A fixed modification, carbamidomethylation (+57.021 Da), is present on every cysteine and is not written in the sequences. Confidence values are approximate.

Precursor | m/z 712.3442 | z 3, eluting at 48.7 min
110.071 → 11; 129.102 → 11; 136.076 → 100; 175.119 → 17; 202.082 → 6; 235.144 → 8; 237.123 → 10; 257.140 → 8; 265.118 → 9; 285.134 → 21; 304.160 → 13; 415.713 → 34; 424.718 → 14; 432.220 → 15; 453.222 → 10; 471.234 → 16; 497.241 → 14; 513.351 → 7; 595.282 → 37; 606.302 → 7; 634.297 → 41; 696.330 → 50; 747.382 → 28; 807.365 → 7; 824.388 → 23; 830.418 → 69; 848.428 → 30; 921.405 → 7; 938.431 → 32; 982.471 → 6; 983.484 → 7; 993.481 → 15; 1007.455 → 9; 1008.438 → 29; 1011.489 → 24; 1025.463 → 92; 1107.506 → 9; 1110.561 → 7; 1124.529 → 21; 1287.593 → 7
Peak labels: imm(H) = 110.07; imm(Y) = 136.08; y1 = 175.12; int(SN) = 202.08; int(TY-CO) = 237.12; a2 = 257.14; int(TY) = 265.12; b2 = 285.13; y2 = 304.16; b7-H2O 2+ = 415.71; b7 2+ = 424.72; y3 = 432.22; b4-H2O = 453.22; b4 = 471.23; b8-H2O 2+ = 497.24; y4 = 595.28; a5 = 606.30; b5 = 634.30; y5 = 696.33; b6 = 747.38; y6-NH3 = 807.37; y6 = 824.39; b7-H2O = 830.42; b7 = 848.43; y7-NH3 = 921.41; y7 = 938.43; b8-H2O = 993.48; y8-H2O = 1007.46; y8-NH3 = 1008.44; b8 = 1011.49; y8 = 1025.46; y9-NH3 = 1107.51; b9 = 1110.56; y9 = 1124.53; y10 = 1287.59
Peptide call: HFSVYITYVSNQTYQER
Conf.: confident
Modified residues: none; Precursor error: -0.6 ppm; Explained intensity: 96%; Bonds covered: 14 of 16; Species: Homo sapiens; Neutral mass: 2134.011 Da

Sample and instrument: Taxon: Homo sapiens. Fragmentation technique: HCD.